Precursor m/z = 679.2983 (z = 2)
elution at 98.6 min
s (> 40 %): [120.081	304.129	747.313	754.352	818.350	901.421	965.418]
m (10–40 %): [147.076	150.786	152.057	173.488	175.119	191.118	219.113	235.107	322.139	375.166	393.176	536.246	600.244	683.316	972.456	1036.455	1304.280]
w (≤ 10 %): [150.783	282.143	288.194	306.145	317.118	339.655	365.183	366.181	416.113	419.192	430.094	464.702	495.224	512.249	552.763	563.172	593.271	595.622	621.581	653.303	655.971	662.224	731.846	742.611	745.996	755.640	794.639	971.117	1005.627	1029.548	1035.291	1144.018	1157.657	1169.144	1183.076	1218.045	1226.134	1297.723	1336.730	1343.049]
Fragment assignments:
imm(F): 120.081
y6+: 818.350
b3-H2O+: 304.129
y6-CH4SO+: 754.352
y5+: 747.313
y7+: 965.418
y7-CH4SO+: 901.421
y5-CH4SO+: 683.316
y8+: 1036.455
y4+: 600.244
b3+: 322.139
y1+: 175.119
int. FA-CO: 191.118
b4+: 393.176
y8-CH4SO+: 972.456
b4-H2O+: 375.166
int. FA: 219.113
y4-CH4SO+: 536.246
a2+: 147.076
int. SF: 235.107
int. FAF: 366.181
b6-H2O+: 593.271
int. SFA: 306.145
a4+: 365.183
First choice: SSFAFAFYM(ox)DR, high
Modified residues: oxidation on M9; Error: +0.9 ppm; Matched intensity: 70%; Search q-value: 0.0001

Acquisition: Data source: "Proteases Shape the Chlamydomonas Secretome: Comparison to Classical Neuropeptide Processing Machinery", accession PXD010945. Source organism: Chlamydomonas reinhardtii. Experimental condition: material: soluble secretome of mating gametes; extract: SDS-PAGE gel slice, tryptic digest. The digest was prepared with trypsin. Which instrument? Orbitrap Fusion.